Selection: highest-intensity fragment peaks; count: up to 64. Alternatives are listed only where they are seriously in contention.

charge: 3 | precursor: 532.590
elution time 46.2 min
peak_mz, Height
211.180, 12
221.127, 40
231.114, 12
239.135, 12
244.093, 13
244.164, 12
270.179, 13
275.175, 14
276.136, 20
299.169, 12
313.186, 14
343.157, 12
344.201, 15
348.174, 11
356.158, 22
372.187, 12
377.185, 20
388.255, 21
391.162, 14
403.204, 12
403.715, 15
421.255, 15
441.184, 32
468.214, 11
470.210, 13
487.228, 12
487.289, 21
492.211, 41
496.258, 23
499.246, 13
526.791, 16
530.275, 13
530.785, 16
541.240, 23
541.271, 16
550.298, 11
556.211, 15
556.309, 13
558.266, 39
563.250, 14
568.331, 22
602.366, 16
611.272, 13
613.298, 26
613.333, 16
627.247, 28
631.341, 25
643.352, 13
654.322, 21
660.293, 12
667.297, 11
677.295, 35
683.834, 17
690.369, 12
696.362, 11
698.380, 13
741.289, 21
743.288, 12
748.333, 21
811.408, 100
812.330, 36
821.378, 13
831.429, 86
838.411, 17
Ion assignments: y3+ +M(+15.99)M(+15.99)K (441.184), y4+ +D (556.211), y5+ +A (627.247), y6+ +N (741.289), y7+ +A (812.330), b4+ (487.228), b5+ +A (558.266), y2-H2O+ (276.136), y3-CH4SO+ (377.185), y4-CH4SO+ (492.211), y5-CH4SO+ (563.250), y6-CH4SO+ (677.295), y7-CH4SO+ (748.333), b5-NH3+ (541.240), b6-NH3+ (654.322), a5+ (530.275)
Best hit: WTAQALLANADM(+15.99)M(+15.99)K
Probability correct: 99%
Runners-up: -
Elemental formula: C68H110N18O22S2; Calculated mass: 1594.7484 Da; Bond coverage: 7 of 13; Neutral mass: 1594.748 Da; Order taken from the database: W1-Q4, M12-K14

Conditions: In terms of species, the sample is from Arabidopsis thaliana. The study asks how the kinetochore protein KNL2 is degraded in Arabidopsis and tests the role of the APC/C ubiquitin ligase. Tagged KNL2 was affinity-purified from Arabidopsis suspension cells, and the co-purified proteins were identified by gel-based LC-MS/MS to find interaction partners, including ubiquitin-pathway proteins. Sample details: extract: IgG bead affinity purification, in-gel tryptic digest. Digestion protease: trypsin. The instrument in this experiment was maXis.